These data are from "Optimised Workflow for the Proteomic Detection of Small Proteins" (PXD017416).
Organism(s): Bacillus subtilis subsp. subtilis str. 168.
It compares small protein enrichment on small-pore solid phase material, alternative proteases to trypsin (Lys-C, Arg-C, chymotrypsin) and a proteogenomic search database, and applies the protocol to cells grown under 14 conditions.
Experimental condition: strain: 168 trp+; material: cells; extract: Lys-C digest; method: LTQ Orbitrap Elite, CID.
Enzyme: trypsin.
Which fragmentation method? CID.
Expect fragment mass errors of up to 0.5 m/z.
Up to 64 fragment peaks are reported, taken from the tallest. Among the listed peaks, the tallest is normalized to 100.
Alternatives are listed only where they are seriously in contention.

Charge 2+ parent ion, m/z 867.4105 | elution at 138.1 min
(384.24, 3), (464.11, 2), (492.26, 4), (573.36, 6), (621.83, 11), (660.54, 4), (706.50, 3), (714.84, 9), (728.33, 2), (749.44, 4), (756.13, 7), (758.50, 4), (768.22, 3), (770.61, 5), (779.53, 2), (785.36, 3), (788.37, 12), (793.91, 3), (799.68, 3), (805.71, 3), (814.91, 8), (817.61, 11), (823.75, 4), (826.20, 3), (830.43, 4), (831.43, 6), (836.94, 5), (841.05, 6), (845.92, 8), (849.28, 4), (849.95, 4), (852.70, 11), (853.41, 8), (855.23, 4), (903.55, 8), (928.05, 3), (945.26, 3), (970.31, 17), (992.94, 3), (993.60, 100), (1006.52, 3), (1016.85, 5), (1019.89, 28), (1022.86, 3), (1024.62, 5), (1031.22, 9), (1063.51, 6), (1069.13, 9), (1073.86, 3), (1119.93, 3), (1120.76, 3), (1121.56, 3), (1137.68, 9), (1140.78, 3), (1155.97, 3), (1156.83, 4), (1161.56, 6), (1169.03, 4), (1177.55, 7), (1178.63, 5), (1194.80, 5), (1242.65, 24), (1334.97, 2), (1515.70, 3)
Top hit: [Carbamyl]-DFWPELDQSPTRIS
Confidence: very likely
PTMs: carbamylation on the N-terminus; Calculated mass: 1732.8057 Da; Mass error: +0.5 ppm; Matched intensity: 20%; Bond coverage: 7 of 13; Protein: Maltose-6'-phosphate glucosidase (glvA, P54716); Species: Bacillus subtilis; Observed mass: 1732.806 Da; Order not fixed by the main ion series: D1-F2, P4-L6, P10-R12, I13-S14
Peaks accounted for: y(5) (573.36); y(6) (660.54); y(7) (788.37); y(8) (903.55); y(11) (1242.65); y(11)(2+) (621.83); y(12)(2+) (714.84); b(3) (492.26); b(6) (831.43); b(9) (1161.56); b(12) (1515.70)